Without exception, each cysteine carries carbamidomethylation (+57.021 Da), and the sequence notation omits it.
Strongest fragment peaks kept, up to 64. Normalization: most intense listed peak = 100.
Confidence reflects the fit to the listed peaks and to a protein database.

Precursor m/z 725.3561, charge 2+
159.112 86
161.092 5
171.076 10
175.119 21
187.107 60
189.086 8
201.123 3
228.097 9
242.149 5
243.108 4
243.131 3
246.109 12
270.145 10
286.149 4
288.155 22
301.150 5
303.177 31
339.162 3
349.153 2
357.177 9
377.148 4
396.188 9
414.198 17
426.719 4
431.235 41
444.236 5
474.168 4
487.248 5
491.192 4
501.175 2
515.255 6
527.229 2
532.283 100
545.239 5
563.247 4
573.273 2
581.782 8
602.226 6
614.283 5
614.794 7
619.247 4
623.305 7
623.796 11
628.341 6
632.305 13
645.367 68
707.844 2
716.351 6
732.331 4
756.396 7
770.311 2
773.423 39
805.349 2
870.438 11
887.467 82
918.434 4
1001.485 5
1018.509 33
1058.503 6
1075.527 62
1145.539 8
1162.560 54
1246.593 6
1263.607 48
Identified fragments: 175.119 (y1), 303.177 (y2), 431.235 (y3), 532.283 (y4), 645.367 (y5), 773.423 (y6), 887.467 (y7), 444.236 (y7(2+)), 1018.509 (y8), 1075.527 (y9), 1162.560 (y10), 581.782 (y10(2+)), 1263.607 (y11), 632.305 (y11(2+)), 187.107 (b2), 288.155 (b3), 563.247 (b6), 805.349 (b8), 918.434 (b9), 286.149 (y2-17), 515.255 (y4-17), 628.341 (y5-17), 756.396 (y6-17), 870.438 (y7-17), 1058.503 (y9-17), 1145.539 (y10-17), 573.273 (y10-17(2+)), 623.305 (y11-18(2+)), 623.796 (y11-17(2+)), 270.145 (b3-18), 357.177 (b4-18), 414.198 (b5-18), 545.239 (b6-18), 159.112 (a2), 716.351 (precursor-18(2+)), 161.092 (int. TS-28), 171.076 (int. TS-18), 189.086 (int. TS), 201.123 (int. VT), 228.097 (int. TSG-18), 242.149 (int. QL), 243.108 (int. NQ), 246.109 (int. TSG), 377.148 (int. TSGM)
Call: SVTSGMNQLTQQR
Certainty: almost certain
PTMs: none
Formula: C57H100N20O22S
Error: -4.5 ppm
Share of listed intensity explained: 92%
Bonds covered: 11 of 12
Species: Homo sapiens
Neutral mass: 1448.698 Da

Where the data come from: The sample derives from Homo sapiens. The technique used to fragment the peptides was HCD.